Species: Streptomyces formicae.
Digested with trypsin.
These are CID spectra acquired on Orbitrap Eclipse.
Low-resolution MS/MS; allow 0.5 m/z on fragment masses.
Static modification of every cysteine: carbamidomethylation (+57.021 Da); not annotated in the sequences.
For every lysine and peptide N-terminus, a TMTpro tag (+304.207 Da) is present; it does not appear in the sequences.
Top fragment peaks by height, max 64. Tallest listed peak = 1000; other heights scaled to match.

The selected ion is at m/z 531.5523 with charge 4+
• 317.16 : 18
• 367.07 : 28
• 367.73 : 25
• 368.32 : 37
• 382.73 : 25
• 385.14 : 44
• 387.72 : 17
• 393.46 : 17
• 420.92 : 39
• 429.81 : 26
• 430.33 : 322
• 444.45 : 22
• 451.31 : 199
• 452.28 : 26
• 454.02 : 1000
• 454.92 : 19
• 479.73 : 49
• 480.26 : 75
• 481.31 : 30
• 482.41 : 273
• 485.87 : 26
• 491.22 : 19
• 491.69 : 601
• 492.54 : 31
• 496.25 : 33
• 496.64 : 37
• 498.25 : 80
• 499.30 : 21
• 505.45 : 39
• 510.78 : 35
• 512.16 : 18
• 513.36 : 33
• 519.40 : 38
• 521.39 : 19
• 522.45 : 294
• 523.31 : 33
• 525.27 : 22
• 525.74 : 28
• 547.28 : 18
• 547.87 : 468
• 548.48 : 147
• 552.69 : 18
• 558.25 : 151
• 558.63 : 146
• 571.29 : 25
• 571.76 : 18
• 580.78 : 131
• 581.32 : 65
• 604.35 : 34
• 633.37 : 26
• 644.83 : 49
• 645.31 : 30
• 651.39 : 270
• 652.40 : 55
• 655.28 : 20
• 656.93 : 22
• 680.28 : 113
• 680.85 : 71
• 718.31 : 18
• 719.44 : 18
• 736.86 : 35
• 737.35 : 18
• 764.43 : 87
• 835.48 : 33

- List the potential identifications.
  1) RYNEGVHQAIEAK (99%)

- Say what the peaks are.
  451.31 [y1 +K], 522.45 [y2 +A], 651.39 [y3 +E], 764.43 [y4 +I], 835.48 [y5 +A], 482.41 [y6²⁺ +Q], 580.78 [b7²⁺], 430.33 [b8³⁺ +Q], 680.28 [b9²⁺ +A], 454.02 [b9³⁺], 491.69 [b10³⁺ +I], 558.25 [b12³⁺ +EA], 452.28 [y1+i], 523.31 [y2+i], 652.40 [y3+i]

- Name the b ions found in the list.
  b7, b8, b9, b10 and b12.

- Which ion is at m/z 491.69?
  It is b10³⁺ at m/z 491.69: the first 10 residues (RYNEGVHQAI), charge 3+.

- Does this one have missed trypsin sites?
  Yes, 1; the enzyme did not cut after R1.